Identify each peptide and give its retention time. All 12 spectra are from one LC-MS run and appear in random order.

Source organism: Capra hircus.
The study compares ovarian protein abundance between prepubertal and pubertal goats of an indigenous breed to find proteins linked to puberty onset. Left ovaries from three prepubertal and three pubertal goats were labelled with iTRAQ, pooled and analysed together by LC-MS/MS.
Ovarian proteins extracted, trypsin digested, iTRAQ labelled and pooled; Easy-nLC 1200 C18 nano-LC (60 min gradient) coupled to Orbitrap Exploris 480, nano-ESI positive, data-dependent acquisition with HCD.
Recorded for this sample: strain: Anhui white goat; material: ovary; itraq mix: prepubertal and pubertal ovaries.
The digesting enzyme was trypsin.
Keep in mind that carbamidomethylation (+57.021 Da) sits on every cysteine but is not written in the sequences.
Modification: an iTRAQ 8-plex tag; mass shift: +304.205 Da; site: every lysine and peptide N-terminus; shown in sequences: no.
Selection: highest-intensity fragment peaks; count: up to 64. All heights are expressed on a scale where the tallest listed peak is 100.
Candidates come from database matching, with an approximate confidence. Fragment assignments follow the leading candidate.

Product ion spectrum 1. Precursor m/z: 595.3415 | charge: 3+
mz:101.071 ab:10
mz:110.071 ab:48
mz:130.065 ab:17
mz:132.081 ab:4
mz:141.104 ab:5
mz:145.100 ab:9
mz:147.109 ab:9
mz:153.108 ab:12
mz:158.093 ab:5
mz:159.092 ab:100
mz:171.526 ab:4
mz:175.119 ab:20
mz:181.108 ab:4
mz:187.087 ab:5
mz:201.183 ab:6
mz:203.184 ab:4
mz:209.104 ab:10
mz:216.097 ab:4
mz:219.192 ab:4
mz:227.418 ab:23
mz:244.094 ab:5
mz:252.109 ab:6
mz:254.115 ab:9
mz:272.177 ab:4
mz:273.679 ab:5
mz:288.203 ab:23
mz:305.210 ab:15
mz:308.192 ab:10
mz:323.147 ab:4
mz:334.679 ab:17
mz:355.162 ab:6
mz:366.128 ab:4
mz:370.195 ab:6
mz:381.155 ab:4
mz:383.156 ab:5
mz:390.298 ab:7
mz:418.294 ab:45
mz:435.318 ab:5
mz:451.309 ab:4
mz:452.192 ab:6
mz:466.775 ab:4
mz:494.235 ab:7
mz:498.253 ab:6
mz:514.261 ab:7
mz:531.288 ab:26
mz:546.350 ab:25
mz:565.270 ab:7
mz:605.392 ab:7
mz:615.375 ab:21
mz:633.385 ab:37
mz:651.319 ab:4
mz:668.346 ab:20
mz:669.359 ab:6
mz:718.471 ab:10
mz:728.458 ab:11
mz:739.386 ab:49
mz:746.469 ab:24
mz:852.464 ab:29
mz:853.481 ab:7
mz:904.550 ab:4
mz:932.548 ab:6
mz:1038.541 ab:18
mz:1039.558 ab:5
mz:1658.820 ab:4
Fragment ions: 175.119 y1, 288.203 y2, 531.288 y4, 668.346 y5, 334.679 y5^2+, 739.386 y6, 370.195 y6^2+, 852.464 y7, 1038.541 y8, 418.294 b1, 546.350 b2, 633.385 b3, 746.469 b4, 932.548 b5, 158.093 y1-NH3, 514.261 y4-NH3, 651.319 y5-NH3, 615.375 b3-H2O, 728.458 b4-H2O, 390.298 a1, 605.392 a3, 718.471 a4, 904.550 a5, 181.108 int. AH-CO, 209.104 int. AH, 216.097 int. QS, 244.094 int. NE, 252.109 int. HN, 323.147 int. AHN, 494.235 int. HNEI, 101.071 immonium Q, 110.071 immonium H, 159.092 immonium W, 305.210 intact tag
Peptide: LQSLWLAHNEIR
Certainty: confident, 99%
Next best: none found
Eluted at 49.1 min

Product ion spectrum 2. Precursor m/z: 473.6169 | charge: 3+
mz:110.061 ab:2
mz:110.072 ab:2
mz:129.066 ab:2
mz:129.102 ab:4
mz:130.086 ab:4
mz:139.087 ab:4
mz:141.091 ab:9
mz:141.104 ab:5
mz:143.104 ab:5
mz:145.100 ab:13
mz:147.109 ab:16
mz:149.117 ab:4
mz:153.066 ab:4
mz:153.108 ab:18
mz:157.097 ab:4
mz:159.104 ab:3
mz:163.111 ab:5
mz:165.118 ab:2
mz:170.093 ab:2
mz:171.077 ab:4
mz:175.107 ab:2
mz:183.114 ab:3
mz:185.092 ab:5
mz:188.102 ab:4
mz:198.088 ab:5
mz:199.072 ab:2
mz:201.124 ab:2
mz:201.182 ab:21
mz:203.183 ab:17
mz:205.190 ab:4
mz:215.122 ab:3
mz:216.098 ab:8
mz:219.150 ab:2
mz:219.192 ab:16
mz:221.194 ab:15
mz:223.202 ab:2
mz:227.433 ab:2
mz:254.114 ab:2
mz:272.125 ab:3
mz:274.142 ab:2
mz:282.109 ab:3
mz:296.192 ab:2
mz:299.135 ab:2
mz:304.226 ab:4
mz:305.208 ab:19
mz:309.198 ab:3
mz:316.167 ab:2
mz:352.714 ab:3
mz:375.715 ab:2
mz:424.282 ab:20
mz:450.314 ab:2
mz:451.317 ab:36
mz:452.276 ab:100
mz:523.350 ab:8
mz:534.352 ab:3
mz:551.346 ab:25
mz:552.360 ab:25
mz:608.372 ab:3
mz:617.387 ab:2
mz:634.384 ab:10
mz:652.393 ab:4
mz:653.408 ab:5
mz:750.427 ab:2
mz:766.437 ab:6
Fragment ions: 451.317 y1, 552.360 y2, 653.408 y3, 452.276 b1, 551.346 b2, 652.393 b3, 766.437 b4, 534.352 y2-H2O, 750.427 y4-NH3, 375.715 y4-NH3^2+, 634.384 b3-H2O, 424.282 a1, 523.350 a2, 188.102 int. TN-CO, 201.124 int. VT, 216.098 int. TN, 305.208 intact tag
Peptide: FVTNTTK
Certainty: confident, 99%
Next best: none found
Eluted at 30.9 min

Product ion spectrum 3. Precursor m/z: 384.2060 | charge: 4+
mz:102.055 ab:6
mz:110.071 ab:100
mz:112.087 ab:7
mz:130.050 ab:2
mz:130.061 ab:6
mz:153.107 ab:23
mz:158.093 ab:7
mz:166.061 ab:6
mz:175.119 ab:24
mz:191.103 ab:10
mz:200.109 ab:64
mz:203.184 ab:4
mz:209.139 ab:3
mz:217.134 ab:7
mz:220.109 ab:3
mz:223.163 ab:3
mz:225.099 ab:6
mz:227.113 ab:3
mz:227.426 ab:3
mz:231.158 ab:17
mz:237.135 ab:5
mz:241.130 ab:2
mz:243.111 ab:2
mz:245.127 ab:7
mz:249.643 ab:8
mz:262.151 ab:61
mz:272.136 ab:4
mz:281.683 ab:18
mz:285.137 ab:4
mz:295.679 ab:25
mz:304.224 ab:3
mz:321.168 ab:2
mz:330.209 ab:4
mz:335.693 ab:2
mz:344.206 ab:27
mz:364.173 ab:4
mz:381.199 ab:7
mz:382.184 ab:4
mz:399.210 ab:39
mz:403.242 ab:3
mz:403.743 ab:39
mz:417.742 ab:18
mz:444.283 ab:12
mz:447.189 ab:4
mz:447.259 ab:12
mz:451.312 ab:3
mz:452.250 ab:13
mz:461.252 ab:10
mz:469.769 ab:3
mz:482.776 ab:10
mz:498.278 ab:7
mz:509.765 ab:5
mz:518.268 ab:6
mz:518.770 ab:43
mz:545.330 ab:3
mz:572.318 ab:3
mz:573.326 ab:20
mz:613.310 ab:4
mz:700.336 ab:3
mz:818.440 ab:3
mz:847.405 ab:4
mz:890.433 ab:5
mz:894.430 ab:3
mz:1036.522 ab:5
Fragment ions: 175.119 y1, 262.151 y2, 399.210 y3, 200.109 y3^2+, 498.278 y4, 249.643 y4^2+, 613.310 y5, 700.336 y6, 847.405 y7, 231.158 b1^2+, 295.679 b2^2+, 344.206 b3^2+, 417.742 b4^2+, 461.252 b5^2+, 518.770 b6^2+, 158.093 y1-NH3, 245.127 y2-NH3, 381.199 y3-H2O, 382.184 y3-NH3, 191.103 y3-H2O^2+, 241.130 y4-NH3^2+, 573.326 b2-NH3, 335.693 b3-NH3^2+, 452.250 b5-H2O^2+, 509.765 b6-H2O^2+, 209.139 int. VH-CO, 225.099 int. HS, 237.135 int. VH, 447.189 int. PFSD, 102.055 immonium E, 110.071 immonium H, 112.087 immonium R-NH3
Peptide: REPFSDVHSR
Certainty: confident, 99%
Next best: none found
Eluted at 21.4 min

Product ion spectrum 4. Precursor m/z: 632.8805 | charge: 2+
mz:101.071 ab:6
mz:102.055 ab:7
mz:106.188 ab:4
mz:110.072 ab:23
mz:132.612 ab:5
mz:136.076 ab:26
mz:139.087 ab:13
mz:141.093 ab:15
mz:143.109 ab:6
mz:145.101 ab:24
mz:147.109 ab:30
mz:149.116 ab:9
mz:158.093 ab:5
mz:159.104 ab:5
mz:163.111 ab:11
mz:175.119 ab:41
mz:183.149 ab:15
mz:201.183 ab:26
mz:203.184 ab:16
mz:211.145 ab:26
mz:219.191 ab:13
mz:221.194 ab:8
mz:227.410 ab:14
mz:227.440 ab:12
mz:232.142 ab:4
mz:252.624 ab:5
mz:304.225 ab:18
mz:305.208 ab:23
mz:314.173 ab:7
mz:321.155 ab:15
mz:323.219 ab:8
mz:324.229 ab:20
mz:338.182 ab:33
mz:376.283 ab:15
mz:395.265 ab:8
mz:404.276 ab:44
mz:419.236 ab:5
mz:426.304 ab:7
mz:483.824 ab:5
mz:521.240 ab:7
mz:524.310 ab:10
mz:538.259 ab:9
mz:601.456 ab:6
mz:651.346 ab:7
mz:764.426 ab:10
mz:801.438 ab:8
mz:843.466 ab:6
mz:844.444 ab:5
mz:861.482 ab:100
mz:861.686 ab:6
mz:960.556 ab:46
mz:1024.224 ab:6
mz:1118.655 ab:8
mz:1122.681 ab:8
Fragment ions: 175.119 y1, 338.182 y2, 538.259 y4, 651.346 y5, 764.426 y6, 861.482 y7, 404.276 b1, 158.093 y1-NH3, 321.155 y2-NH3, 521.240 y4-NH3, 843.466 y7-H2O, 844.444 y7-NH3, 376.283 a1, 314.173 int. LAE, 324.229 int. PLL, 395.265 int. PLLA, 524.310 int. PLLAE, 102.055 immonium E, 136.076 immonium Y
Peptide: VPLLAEYR
Certainty: confident, 99%
Next best: none found
Eluted at 45.9 min

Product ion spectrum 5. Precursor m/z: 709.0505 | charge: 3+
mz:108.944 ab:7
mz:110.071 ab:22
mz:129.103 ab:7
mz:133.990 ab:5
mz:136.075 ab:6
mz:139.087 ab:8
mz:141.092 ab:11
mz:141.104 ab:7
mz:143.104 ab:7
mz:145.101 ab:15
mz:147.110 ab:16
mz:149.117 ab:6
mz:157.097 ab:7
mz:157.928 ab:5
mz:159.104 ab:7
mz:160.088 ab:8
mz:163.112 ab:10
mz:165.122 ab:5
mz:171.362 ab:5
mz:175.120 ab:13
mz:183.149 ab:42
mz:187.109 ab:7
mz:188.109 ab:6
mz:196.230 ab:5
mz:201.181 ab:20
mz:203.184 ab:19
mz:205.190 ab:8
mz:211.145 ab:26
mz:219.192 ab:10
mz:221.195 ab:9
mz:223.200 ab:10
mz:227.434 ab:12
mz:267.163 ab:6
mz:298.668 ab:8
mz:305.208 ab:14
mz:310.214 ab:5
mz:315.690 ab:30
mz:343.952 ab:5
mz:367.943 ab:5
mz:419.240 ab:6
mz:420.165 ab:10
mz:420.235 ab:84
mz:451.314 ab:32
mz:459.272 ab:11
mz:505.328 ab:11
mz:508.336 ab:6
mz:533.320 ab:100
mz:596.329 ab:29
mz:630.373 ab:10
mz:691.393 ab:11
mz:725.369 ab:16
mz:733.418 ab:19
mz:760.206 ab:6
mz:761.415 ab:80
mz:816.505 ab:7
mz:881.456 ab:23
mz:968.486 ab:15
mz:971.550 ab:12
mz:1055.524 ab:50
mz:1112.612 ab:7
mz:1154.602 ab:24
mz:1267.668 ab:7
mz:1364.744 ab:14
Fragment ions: 175.120 y1, 459.272 y4, 596.329 y5, 298.668 y5^2+, 725.369 y6, 881.456 y8, 968.486 y9, 1055.524 y10, 1154.602 y11, 1267.668 y12, 1364.744 y13, 420.235 b1, 533.320 b2, 630.373 b3, 761.415 b4, 971.550 b6, 505.328 a2, 733.418 a4, 129.103 int. GV-CO, 157.097 int. GV, 183.149 int. IP-CO, 187.109 int. VS, 211.145 int. IP, 310.214 int. PLV, 110.071 immonium H
Peptide: DIPMPLVSSGVEHGNLR
Certainty: confident, 99%
Next best: none found
Eluted at 44.7 min

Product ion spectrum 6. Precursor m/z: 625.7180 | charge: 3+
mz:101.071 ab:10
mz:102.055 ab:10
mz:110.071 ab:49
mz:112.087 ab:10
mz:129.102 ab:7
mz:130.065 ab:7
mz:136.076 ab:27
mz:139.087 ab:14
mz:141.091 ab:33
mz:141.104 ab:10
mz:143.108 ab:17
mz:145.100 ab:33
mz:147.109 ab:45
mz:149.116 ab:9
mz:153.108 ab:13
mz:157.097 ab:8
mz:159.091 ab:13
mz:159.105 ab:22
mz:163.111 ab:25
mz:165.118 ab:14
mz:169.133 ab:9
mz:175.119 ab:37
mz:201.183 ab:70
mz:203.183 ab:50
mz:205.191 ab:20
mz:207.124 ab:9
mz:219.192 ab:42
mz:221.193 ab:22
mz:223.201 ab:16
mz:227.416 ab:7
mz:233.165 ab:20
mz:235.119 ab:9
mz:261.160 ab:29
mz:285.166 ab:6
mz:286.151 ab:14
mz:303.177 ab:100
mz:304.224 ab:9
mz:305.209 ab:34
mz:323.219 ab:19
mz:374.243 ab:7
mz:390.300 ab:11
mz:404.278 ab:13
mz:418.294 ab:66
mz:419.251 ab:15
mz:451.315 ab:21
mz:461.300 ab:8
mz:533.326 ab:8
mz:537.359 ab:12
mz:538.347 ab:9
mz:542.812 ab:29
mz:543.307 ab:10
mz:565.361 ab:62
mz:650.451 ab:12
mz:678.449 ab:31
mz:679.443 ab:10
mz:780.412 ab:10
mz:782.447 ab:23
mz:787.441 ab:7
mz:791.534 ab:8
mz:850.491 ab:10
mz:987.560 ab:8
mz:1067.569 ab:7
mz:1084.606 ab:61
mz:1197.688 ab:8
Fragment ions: 175.119 y1, 303.177 y2, 850.491 y4, 987.560 y5, 1084.606 y6, 542.812 y6^2+, 1197.688 y7, 418.294 b1, 565.361 b2, 678.449 b3, 791.534 b4, 285.166 y2-H2O, 286.151 y2-NH3, 1067.569 y6-NH3, 390.300 a1, 650.451 a3, 374.243 int. FLL, 782.447 int. PHKD, 101.071 immonium Q, 110.071 immonium H, 112.087 immonium R-NH3, 305.209 intact tag
Peptide: LFLLPHKDQR
Certainty: confident, 99%
Next best: none found
Eluted at 40.9 min

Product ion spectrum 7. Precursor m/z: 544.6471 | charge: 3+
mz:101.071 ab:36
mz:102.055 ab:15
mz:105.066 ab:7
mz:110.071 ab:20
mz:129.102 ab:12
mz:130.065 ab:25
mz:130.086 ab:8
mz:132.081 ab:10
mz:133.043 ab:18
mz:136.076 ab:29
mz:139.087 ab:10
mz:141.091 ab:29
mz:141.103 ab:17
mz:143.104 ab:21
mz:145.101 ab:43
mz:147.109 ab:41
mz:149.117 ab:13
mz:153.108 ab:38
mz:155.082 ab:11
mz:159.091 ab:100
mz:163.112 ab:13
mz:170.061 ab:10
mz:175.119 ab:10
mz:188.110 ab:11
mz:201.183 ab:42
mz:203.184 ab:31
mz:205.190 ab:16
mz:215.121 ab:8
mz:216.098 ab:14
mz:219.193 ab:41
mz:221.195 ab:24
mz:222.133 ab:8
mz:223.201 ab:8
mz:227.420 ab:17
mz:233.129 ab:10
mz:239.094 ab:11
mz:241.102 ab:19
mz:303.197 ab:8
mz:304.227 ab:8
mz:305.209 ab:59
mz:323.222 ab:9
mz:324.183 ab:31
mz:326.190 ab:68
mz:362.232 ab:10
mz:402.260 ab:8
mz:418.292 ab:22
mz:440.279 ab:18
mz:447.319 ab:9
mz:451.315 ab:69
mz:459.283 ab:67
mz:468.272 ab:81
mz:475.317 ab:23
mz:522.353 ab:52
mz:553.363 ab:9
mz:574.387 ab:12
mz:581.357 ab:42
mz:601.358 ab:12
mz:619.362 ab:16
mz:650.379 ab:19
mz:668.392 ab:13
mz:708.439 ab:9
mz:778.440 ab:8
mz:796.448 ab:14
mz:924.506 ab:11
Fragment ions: 451.315 y1, 522.353 y2, 708.439 y3, 468.272 b1, 581.357 b2, 668.392 b3, 796.448 b4, 924.506 b5, 650.379 b3-H2O, 778.440 b4-H2O, 440.279 a1, 553.363 a2, 101.071 immonium Q, 136.076 immonium Y, 159.091 immonium W, 305.209 intact tag
Peptide: YLSQQWAK
Certainty: confident, 99%
Next best: none found
Eluted at 38.8 min

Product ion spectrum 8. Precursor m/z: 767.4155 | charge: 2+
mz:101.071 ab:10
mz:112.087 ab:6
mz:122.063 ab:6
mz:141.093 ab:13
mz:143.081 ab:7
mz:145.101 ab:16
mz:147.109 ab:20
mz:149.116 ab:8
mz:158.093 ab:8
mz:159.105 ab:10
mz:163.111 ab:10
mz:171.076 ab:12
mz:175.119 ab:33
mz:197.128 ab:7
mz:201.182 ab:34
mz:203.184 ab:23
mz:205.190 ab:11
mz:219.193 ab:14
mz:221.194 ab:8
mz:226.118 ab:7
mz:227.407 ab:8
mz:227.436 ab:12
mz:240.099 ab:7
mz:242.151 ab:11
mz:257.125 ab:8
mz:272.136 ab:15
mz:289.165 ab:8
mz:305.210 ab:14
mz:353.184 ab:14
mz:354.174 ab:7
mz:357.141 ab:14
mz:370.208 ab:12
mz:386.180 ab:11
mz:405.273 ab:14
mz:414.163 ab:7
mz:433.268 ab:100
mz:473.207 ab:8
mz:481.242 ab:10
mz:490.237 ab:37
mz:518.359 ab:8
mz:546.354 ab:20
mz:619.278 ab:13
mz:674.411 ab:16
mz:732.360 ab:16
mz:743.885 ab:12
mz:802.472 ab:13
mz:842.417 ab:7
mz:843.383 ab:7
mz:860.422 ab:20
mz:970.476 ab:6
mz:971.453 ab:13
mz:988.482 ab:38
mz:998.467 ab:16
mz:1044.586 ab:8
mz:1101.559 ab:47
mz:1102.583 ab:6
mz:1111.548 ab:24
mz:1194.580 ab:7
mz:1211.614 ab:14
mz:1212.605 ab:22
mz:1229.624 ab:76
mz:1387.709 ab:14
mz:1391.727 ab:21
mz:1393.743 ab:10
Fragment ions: 175.119 y1, 289.165 y2, 490.237 y4, 619.278 y5, 732.360 y6, 860.422 y7, 988.482 y8, 1101.559 y9, 433.268 b1, 546.354 b2, 674.411 b3, 802.472 b4, 1044.586 b6, 158.093 y1-NH3, 272.136 y2-NH3, 386.180 y3-NH3, 473.207 y4-NH3, 842.417 y7-H2O, 843.383 y7-NH3, 970.476 y8-H2O, 971.453 y8-NH3, 405.273 a1, 518.359 a2, 242.151 int. IQ, 257.125 int. QQ, 370.208 int. IQQ, 101.071 immonium Q, 112.087 immonium R-NH3, 305.210 intact tag
Peptide: QIQQLESNNR
Certainty: confident, 99%
Next best: none found
Eluted at 29.1 min

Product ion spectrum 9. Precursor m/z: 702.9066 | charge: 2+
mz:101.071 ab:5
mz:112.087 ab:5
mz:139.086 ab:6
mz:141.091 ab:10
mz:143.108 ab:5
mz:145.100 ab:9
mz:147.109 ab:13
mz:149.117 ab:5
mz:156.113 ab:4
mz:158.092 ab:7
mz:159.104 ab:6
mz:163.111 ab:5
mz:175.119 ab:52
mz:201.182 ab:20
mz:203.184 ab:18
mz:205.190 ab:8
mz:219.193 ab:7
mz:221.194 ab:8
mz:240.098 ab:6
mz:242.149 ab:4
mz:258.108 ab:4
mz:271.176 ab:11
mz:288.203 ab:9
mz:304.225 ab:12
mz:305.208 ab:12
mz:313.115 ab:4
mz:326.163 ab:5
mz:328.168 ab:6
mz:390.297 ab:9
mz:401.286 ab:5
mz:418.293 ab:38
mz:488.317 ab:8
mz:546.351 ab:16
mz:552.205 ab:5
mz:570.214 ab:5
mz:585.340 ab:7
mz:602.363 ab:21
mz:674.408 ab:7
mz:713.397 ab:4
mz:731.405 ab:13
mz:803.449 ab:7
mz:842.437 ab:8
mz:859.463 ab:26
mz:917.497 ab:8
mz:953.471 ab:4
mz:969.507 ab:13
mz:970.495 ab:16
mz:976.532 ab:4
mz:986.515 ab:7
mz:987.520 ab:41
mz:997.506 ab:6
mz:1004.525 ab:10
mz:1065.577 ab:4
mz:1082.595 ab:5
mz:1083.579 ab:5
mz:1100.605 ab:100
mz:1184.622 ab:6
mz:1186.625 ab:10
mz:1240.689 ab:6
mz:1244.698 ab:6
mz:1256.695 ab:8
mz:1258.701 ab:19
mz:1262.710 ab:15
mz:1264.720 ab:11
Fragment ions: 175.119 y1, 288.203 y2, 401.286 y3, 488.317 y4, 602.363 y5, 731.405 y6, 859.463 y7, 987.520 y8, 418.293 b1, 546.351 b2, 674.408 b3, 803.449 b4, 917.497 b5, 1004.525 b6, 158.092 y1-NH3, 271.176 y2-NH3, 585.340 y5-NH3, 713.397 y6-H2O, 842.437 y7-NH3, 969.507 y8-H2O, 970.495 y8-NH3, 986.515 b6-H2O, 1100.605 b7-NH3, 390.297 a1, 976.532 a6, 240.098 int. QE-H2O, 258.108 int. QE, 101.071 immonium Q, 112.087 immonium R-NH3
Peptide: LQQENSILR
Certainty: confident, 99%
Next best: none found
Eluted at 35.3 min

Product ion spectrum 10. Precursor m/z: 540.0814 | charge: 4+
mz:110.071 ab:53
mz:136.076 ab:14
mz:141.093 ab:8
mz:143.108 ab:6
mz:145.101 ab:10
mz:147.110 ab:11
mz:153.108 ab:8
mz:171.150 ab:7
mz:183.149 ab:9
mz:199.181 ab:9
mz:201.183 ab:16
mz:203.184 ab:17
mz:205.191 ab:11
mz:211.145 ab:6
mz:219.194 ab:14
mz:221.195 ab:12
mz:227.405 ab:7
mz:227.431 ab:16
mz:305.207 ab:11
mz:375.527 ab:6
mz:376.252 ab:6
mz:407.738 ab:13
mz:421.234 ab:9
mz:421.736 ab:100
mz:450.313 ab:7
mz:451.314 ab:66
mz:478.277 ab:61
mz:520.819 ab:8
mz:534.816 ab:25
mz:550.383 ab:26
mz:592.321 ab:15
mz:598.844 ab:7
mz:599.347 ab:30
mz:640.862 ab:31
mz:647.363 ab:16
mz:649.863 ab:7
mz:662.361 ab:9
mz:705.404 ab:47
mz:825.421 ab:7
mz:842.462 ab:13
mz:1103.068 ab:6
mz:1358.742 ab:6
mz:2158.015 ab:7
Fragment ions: 451.314 y1, 550.383 y2, 376.252 b1, 592.321 b3, 705.404 b4, 842.462 b5, 421.736 b5^2+, 478.277 b6^2+, 534.816 b7^2+, 599.347 b8^2+, 649.863 b9^2+, 640.862 b9-H2O^2+, 183.149 int. PL-CO, 211.145 int. PL, 110.071 immonium H
Peptide: ASELHLLETPLVVK
Certainty: confident, 99%
Next best: none found
Eluted at 50.7 min

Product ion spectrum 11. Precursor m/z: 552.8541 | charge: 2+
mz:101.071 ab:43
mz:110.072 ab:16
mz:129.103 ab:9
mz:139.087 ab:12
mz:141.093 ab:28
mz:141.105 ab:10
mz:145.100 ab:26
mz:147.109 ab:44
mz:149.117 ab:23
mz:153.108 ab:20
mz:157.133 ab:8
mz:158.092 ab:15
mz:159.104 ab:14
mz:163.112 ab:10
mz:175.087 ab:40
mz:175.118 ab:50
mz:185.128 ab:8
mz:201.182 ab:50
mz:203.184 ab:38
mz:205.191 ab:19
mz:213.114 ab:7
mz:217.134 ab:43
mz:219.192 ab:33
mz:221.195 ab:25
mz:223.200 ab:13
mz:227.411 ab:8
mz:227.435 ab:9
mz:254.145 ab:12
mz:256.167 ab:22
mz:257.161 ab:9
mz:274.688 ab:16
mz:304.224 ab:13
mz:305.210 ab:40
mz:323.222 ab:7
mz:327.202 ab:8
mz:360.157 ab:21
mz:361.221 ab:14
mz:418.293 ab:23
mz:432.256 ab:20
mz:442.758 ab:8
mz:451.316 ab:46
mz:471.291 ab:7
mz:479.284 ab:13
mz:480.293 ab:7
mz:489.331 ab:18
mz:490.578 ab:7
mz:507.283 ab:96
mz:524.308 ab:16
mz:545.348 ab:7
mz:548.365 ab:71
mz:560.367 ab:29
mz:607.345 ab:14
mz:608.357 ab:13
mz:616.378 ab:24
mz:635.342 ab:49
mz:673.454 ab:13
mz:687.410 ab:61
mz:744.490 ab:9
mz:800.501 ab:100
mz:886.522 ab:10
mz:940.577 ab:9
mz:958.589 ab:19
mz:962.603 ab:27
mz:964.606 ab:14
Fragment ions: 175.118 y1, 361.221 y3, 432.256 y4, 545.348 y5, 616.378 y6, 687.410 y7, 418.293 b1, 489.331 b2, 560.367 b3, 673.454 b4, 744.490 b5, 158.092 y1-NH3, 257.161 y2-NH3, 305.210 intact tag
Peptide: LAALASVR
Certainty: confident, 99%
Next best: none found
Eluted at 46.2 min

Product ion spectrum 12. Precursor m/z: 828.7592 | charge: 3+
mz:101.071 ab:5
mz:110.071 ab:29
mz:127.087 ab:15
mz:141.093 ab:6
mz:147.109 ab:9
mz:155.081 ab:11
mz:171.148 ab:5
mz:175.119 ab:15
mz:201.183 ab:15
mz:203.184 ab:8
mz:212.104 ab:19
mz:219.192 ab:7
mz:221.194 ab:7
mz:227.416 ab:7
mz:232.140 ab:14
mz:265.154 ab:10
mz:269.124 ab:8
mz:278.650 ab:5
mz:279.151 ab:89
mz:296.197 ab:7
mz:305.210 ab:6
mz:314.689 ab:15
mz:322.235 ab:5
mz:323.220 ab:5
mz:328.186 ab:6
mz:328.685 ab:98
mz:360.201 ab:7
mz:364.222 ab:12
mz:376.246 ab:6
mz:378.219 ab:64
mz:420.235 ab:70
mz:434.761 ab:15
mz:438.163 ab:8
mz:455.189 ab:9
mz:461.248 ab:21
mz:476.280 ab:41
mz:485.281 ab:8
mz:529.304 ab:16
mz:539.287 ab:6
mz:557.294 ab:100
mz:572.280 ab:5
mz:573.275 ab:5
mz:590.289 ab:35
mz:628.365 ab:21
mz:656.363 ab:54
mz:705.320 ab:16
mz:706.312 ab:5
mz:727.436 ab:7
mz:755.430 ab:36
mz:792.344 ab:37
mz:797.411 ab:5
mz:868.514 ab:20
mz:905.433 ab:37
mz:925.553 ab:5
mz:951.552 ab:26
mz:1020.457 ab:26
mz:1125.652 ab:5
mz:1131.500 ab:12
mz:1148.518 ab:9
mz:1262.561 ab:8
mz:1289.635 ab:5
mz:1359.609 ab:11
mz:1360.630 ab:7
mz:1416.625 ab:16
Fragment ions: 175.119 y1, 232.140 y2, 360.201 y3, 461.248 y4, 590.289 y5, 705.320 y6, 792.344 y7, 905.433 y8, 1020.457 y9, 1148.518 y10, 1262.561 y11, 1359.609 y12, 1416.625 y13, 420.235 b1, 557.294 b2, 279.151 b2^2+, 656.363 b3, 328.685 b3^2+, 755.430 b4, 378.219 b4^2+, 868.514 b5, 434.761 b5^2+, 485.281 b6^2+, 1125.652 b8, 572.280 y5-H2O, 1131.500 y10-NH3, 539.287 b2-H2O, 951.552 b6-H2O, 476.280 b6-H2O^2+, 529.304 a2, 628.365 a3, 727.436 a4, 127.087 int. GP-CO, 155.081 int. GP, 212.104 int. PN, 269.124 int. GPN, 455.189 int. PNQD, 101.071 immonium Q, 110.071 immonium H, 305.210 intact tag
Peptide: DHVVLTVGPNQDLSDETQGR
Certainty: confident, 99%
Next best: none found
Eluted at 36.7 min